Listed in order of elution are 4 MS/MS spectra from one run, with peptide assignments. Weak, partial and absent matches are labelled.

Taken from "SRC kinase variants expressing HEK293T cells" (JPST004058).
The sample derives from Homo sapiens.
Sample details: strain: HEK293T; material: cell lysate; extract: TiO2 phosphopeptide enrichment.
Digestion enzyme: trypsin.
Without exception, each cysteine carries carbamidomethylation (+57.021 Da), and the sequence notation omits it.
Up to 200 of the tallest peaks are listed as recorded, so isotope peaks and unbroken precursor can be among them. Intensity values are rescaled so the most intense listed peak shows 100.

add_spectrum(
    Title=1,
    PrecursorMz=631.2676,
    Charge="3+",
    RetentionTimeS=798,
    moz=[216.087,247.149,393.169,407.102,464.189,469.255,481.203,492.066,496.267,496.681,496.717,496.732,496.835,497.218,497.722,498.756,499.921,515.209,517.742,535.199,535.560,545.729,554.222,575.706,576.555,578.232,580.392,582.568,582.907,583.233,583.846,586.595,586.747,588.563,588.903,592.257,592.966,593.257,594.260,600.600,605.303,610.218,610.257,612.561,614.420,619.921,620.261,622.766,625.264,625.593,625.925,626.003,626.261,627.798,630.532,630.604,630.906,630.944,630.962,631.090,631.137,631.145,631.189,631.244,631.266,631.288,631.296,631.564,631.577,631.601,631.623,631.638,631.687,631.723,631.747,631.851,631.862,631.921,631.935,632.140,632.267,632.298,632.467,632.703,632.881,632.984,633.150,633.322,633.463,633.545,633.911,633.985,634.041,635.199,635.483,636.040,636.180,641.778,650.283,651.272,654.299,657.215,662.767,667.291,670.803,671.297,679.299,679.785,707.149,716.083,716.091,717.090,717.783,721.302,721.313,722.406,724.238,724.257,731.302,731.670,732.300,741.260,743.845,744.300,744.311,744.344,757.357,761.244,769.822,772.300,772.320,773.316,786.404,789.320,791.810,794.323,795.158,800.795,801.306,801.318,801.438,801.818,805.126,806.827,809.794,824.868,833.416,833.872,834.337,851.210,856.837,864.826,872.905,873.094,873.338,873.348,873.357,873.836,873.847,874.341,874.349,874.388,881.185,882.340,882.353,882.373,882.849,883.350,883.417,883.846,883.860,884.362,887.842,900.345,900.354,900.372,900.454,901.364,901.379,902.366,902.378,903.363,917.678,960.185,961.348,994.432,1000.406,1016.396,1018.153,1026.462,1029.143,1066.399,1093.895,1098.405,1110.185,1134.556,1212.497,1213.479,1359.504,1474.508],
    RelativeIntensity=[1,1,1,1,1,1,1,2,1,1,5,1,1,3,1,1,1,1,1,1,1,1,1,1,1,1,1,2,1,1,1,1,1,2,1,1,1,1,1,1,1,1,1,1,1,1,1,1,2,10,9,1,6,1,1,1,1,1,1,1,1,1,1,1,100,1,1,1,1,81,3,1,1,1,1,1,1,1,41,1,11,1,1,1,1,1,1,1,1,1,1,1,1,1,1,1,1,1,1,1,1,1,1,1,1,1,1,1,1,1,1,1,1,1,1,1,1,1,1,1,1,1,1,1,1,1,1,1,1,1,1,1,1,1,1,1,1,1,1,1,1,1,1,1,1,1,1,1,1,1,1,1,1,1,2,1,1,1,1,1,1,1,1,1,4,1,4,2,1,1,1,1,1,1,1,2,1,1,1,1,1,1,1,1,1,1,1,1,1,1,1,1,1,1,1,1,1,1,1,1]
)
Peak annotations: {"393.169": "b5++", "481.203": "internal LHDD", "496.717": "y9++", "497.218": "y9++ M+1", "497.722": "y9++ M+2", "535.199": "b3", "545.729": "y10-NH3++", "554.222": "y10++", "592.257": "y6", "622.766": "y11++", "625.264": "p-H2O+++", "625.593": "p-NH3+++", "625.925": "p-NH3+++ M+1", "626.261": "p-NH3+++ M+2", "631.266": "p+++", "641.778": "b9-H2O++", "670.803": "y12-NH3++", "679.299": "y12++", "721.302": "y7", "772.320": "b12++", "791.810": "y13-H2O++", "806.827": "b13-H2O++", "864.826": "b14-NH3++", "873.338": "b14++", "873.836": "b14++ M+1", "874.341": "b14++ M+2", "882.353": "y14++", "882.849": "y14++ M+1", "883.350": "y14++ M+2", "883.846": "y14++ M+3", "900.372": "b6", "901.379": "b6 M+1", "902.378": "b6 M+2"}
Proposed sequence: KYY(ph)LHDDREGEGSDK
Est. probability: 0.55
Other contenders: KY(ph)YLHDDREGEGSDK, probability 0.45
The site of the modification is ambiguous.

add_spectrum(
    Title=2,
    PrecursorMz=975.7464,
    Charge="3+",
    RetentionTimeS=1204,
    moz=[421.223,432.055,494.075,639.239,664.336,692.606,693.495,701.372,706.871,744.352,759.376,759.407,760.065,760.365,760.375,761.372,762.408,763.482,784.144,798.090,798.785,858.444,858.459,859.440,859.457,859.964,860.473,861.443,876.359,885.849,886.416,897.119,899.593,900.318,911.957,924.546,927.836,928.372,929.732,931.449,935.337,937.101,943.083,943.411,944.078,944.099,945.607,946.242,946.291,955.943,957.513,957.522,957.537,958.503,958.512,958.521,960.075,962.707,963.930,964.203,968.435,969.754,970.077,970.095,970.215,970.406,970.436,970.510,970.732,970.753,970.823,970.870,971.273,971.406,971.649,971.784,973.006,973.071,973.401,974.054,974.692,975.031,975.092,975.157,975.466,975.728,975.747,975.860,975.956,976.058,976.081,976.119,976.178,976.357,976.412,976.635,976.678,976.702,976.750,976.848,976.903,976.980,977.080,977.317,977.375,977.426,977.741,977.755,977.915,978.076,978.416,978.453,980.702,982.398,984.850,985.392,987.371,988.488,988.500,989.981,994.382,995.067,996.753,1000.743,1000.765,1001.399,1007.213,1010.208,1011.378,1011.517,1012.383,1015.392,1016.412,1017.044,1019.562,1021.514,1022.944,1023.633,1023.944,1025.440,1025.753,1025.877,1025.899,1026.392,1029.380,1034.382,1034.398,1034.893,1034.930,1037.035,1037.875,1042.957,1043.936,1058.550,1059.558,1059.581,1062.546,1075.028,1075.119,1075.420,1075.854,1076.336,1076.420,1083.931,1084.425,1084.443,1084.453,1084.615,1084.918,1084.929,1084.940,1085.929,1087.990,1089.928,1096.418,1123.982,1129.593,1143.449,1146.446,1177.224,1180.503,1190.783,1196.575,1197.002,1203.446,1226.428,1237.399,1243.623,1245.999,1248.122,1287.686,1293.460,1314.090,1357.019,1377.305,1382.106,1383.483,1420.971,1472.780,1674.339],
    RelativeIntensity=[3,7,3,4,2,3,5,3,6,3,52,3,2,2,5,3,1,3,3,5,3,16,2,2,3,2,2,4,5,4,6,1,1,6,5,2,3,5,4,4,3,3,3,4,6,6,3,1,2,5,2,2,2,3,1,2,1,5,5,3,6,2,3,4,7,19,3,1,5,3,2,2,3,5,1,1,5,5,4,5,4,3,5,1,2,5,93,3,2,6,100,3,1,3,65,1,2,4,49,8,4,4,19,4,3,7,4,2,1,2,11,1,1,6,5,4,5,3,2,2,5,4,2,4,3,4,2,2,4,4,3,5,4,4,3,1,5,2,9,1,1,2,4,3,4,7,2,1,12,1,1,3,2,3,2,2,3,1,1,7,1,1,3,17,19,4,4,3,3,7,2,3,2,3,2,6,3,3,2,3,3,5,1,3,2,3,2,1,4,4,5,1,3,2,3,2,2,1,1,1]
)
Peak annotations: {"432.055": "b3", "759.376": "y7", "858.444": "y8", "859.440": "y8 M+1", "943.083": "p-H3PO4+++", "943.411": "p-H3PO4+++ M+1", "957.513": "y9", "969.754": "p-H2O+++", "970.095": "p-H2O+++ M+1", "970.436": "p-H2O+++ M+2", "975.747": "p+++", "984.850": "b19++", "985.392": "b20-H3PO4++", "1025.899": "b20-NH3++", "1026.392": "b20-NH3++ M+1", "1034.382": "b20++", "1034.930": "b21-H3PO4++", "1058.550": "y10", "1059.558": "y10 M+1", "1075.420": "b21-NH3++", "1083.931": "b21++", "1084.425": "b21++ M+1", "1129.593": "y11", "1243.623": "y12"}
Proposed sequence: S(ph)PS(ph)PGPNHTSNSSNASNATVVPQNSSAR
Est. probability: 0.30
Other contenders: S(ph)PSPGPNHTSNSSNAS(ph)NATVVPQNSSAR, probability 0.10; SPS(ph)PGPNHTSNSSNAS(ph)NATVVPQNSSAR, probability 0.05
The site of the modification is ambiguous.

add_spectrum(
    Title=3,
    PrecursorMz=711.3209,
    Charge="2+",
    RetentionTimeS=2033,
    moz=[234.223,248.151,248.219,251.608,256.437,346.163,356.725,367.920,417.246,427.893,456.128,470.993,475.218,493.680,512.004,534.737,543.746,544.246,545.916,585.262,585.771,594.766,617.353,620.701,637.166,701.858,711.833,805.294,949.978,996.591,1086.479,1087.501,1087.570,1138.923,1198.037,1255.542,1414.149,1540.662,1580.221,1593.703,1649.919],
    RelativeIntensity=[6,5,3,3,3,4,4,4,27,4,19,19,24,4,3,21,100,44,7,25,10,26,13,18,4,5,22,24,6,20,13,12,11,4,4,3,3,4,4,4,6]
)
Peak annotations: {"417.246": "y3", "534.737": "y8-H2O++", "543.746": "y8++", "544.246": "y8++ M+1", "585.262": "y9-H2O++", "617.353": "y5", "805.294": "b6", "1086.479": "y8"}
Proposed sequence: FSTPEY(ph)TVELR
Est. probability: 0.90

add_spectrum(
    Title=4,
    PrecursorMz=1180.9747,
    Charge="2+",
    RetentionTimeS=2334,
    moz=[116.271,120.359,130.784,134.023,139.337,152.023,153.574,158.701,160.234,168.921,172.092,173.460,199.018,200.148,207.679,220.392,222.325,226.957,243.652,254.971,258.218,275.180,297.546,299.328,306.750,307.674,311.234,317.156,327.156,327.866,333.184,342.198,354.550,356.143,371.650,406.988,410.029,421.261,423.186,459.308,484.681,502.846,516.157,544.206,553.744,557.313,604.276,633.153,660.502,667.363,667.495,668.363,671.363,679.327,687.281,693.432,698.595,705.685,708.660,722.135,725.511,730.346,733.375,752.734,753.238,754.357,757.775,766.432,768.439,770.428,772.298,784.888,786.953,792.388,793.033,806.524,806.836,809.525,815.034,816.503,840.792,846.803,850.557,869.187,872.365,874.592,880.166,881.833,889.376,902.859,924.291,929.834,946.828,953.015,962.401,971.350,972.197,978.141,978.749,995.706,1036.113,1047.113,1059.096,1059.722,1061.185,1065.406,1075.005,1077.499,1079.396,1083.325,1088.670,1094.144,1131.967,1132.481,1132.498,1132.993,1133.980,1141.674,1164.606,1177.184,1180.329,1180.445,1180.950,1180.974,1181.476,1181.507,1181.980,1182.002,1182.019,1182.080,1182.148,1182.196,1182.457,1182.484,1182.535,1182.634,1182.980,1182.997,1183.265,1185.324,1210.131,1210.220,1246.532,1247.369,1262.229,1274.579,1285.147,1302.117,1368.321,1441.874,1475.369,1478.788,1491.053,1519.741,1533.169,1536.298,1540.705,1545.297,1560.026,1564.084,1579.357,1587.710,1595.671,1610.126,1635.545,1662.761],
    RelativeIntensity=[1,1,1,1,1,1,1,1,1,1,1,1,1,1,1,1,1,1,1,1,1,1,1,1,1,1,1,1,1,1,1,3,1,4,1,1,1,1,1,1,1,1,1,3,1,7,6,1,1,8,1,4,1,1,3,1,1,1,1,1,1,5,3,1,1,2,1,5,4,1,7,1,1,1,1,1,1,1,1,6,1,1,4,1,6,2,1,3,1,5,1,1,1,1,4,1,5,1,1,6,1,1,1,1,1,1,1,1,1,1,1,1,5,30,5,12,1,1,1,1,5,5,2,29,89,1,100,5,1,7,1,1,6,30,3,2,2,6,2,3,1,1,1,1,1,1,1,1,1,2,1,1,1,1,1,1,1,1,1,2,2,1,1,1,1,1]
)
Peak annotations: {"557.313": "y4", "687.281": "b6", "1065.406": "y8-H2O", "1131.967": "p-H3PO4++", "1180.974": "p++"}
Proposed sequence: DDDLVEFSDLES(ph)EDDERPR
Est. probability: 0.40
Other contenders: DDDLVEFS(ph)DLESEDDERPR, probability 0.20
The site of the modification is ambiguous.